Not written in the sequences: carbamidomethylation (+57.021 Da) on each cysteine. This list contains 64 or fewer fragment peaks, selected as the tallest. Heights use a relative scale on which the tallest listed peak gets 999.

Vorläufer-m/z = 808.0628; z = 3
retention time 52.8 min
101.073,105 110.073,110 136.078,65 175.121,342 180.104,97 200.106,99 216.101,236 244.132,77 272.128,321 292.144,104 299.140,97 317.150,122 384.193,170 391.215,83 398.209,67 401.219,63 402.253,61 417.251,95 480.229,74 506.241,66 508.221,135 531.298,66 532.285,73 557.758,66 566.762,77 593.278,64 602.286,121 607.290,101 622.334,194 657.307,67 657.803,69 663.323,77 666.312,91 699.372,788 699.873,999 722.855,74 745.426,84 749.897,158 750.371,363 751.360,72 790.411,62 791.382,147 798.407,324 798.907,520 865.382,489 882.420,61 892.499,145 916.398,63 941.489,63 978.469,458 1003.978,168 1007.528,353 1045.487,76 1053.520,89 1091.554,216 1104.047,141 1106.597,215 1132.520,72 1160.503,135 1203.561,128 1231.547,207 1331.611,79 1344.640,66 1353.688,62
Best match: TNTVADRDMQAQLLDSMDLER
Assignment confidence: 0.99
Formula: C97H164N30O38S2
Monoisotopic mass: 2421.1264 Da
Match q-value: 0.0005
Species: Carnobacterium divergens
Precursor neutral mass: 2421.167 Da
Stretches of unproven order: T1-N2, A5-D6, R7-Q10, D15-S16, L19-E20
Identified fragments: y7 865.382, y8 978.469, y1 175.121, b2 216.101, y9 1091.554, y17++ 1003.978, y19++ 1104.047, b11 1203.561, b3 317.150, b6 602.286, Q immonium 101.073, b3-H2O 299.140, y3 417.251, b12++ 666.312, y18++ 1053.520, b12 1331.611, y5 663.323, b10++ 566.762, b13++ 722.855, y4 532.285, b10 1132.520, b12-NH3++ 657.803, b12-H2O++ 657.307, b4-H2O 398.209, b10-H2O++ 557.758, b11-H2O++ 593.278
Probably mixed in: DGVIADYETTAAMMK, charge 2, m/z 808.38; its peaks: b3 272.128, y8 882.420, y9 1045.487, y11 1231.547, y12 1344.640

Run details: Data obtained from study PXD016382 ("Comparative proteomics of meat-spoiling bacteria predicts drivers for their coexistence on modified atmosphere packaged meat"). Recorded for this sample: material: bacterial cells; medium: meat simulation medium; time: exponential growth phase. The peptides come from proteins digested with trypsin. Which instrument and fragmentation? Q Exactive HF-X and HCD.